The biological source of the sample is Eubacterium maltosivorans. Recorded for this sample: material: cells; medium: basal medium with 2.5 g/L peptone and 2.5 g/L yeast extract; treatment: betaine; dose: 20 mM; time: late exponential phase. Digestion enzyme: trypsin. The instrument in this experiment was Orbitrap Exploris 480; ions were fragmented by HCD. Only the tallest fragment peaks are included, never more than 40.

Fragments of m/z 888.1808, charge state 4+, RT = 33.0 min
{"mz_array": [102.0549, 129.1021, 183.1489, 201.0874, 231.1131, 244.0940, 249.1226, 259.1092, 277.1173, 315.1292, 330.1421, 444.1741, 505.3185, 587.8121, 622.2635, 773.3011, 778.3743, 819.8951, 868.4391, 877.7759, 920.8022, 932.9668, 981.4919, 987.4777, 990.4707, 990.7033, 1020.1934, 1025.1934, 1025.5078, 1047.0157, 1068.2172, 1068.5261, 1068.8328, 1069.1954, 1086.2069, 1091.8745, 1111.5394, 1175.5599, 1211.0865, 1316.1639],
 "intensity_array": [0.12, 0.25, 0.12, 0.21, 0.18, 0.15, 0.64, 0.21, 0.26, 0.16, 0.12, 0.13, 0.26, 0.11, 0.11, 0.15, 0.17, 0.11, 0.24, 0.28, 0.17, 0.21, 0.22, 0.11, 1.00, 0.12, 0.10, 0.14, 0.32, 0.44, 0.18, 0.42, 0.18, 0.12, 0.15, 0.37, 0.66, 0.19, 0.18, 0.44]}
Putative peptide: EFAENEAKPIAQEIDEEERFPQETVDKMVK
Reliability: fairly high
Elemental formula: C154H241N39O55S | Theoretical neutral mass: 3548.6981 Da | Backbone bonds with an ion: 12 of 29 | Organism: Eubacterium maltosivorans | Observed mass: 3548.694 Da
Assignments:
y4 505.3185
y10 2+ 587.8121
y14 2+ 868.4391
y15 2+ 932.9668
y16 2+ 990.4707
y17 2+ 1047.0157
y18 2+ 1111.5394
y19 2+ 1175.5599
y20 2+ 1211.0865
y22 2+ 1316.1639
y22 3+ 877.7759
y26 3+ 1025.1934
y28 3+ 1091.8745
b2 277.1173
y1-H2O 129.1021
b2-H2O 259.1092
b3-H2O 330.1421
b7-H2O 773.3011
a1 102.0549
a2 249.1226
int AE 201.0874
int EN 244.0940
int AEN 315.1292
int AENE 444.1741